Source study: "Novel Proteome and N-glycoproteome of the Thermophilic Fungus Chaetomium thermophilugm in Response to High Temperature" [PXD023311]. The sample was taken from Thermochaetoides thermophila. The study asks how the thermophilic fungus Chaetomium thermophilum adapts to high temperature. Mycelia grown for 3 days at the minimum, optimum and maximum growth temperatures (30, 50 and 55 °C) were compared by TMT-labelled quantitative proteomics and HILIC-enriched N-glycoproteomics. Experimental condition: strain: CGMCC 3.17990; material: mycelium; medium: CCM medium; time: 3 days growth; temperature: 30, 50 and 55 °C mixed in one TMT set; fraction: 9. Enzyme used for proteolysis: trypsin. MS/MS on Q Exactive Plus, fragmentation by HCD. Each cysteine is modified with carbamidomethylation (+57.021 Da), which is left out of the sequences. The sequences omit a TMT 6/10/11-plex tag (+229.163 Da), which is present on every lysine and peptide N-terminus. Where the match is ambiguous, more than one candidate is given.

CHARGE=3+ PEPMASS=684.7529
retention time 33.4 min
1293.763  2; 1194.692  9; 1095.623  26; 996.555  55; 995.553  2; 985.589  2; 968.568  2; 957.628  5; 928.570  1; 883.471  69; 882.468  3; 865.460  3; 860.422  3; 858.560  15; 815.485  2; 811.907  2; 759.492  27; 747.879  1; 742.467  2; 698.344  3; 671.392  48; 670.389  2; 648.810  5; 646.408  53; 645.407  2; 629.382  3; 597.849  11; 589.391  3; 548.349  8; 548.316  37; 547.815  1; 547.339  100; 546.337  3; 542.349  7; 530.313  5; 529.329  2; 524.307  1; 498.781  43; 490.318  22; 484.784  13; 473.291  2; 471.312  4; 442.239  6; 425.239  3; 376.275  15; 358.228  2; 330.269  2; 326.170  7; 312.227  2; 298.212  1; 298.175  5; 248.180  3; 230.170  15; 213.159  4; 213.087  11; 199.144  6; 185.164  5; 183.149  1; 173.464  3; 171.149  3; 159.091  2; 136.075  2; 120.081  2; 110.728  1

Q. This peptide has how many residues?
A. Residues: 15.

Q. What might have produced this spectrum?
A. {"QIAEPDIVVVLVGNK": "high, 99%"}

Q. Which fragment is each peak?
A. 171.149: int VV-CO | 185.164: int IV-CO | 199.144: int VV | 213.087: int PD | 213.159: int IV | 230.170: whole tag | 298.212: int VVV | 312.227: int IVV | 326.170: int PDI | 358.228: b1 | 376.275: y1 | 425.239: int PDIV | 471.312: b2 | 473.291: y2-NH3 | 490.318: y2 | 524.307: int PDIVV | 529.329: y3-H2O | 530.313: y3-NH3 | 542.349: b3 | 547.339: y3 | 629.382: y4-NH3 | 646.408: y4 | 671.392: b4 | 742.467: y5-NH3 | 759.492: y5 | 858.560: y6 | 865.460: b6-H2O | 883.471: b6 | 957.628: y7 | 996.555: b7 | 1095.623: b8 | 1194.692: b9 | 1293.763: b10

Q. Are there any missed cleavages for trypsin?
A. No, none.